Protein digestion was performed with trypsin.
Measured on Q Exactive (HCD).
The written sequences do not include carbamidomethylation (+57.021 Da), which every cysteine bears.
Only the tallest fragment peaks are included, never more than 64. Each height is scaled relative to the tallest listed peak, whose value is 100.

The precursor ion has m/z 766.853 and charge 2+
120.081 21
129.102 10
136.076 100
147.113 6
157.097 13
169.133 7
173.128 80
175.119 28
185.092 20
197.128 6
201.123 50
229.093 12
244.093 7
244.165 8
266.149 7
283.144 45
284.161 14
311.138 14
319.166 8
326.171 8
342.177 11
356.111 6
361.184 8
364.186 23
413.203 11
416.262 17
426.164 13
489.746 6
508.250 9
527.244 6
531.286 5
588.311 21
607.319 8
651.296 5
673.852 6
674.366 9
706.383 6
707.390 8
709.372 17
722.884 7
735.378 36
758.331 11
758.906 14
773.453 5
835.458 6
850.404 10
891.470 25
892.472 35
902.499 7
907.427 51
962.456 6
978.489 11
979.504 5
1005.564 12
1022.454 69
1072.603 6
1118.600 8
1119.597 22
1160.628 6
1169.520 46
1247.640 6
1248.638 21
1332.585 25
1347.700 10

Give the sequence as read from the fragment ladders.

The precursor ion at m/z 766.853 carries charge 2+, so its neutral mass is 1531.691 Da.

Stepping through the y ions from the C-terminus, beginning from water plus a proton (19.018):
y1 175.119: +156.101 = R
y3 416.262: +241.143 = a gap that could be L/I + Q
y4 531.286: +115.024 = D
y5 588.311: +57.025 = G
y6 735.378: +147.067 = F
y7 850.404: +115.026 = D
y8 907.427: +57.023 = G
y9 1022.454: +115.027 = D
y10 1169.520: +147.066 = F
y11 1332.585: +163.065 = Y
From the end of the y ladder to the whole peptide (MH+): 200.11 = a gap that could be L/I + S, or T + V

b ladder, read from the N-terminal end, beginning with a proton (1.007):
b2 201.123: +200.116 = a gap that could be L/I + S, or T + V
b3 364.186: +163.063 = Y

These singly charged ions give only part of the sequence: {200.116}YFDGDFGD{241.143}R.

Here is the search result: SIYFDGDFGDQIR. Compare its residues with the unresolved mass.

The gap of 200.116 is SI, calculated 200.116.
The gap of 241.143 is QI, calculated 241.143.
Total: 1531.694 Da calculated, 1531.691 Da from the precursor.

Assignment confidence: 0.99
Fragment assignments: 120.081 [immonium F] | 136.076 [immonium Y] | 173.128 [a2] | 175.119 [y1] | 201.123 [b2] | 244.093 [int(DQ)] | 283.144 [int(YF-CO)] | 311.138 [int(YF)] | 364.186 [b3] | 416.262 [y3] | 426.164 [int(YFD)] | 531.286 [y4] | 588.311 [y5] | 735.378 [y6] | 850.404 [y7] | 907.427 [y8] | 1022.454 [y9] | 1169.520 [y10] | 1332.585 [y11]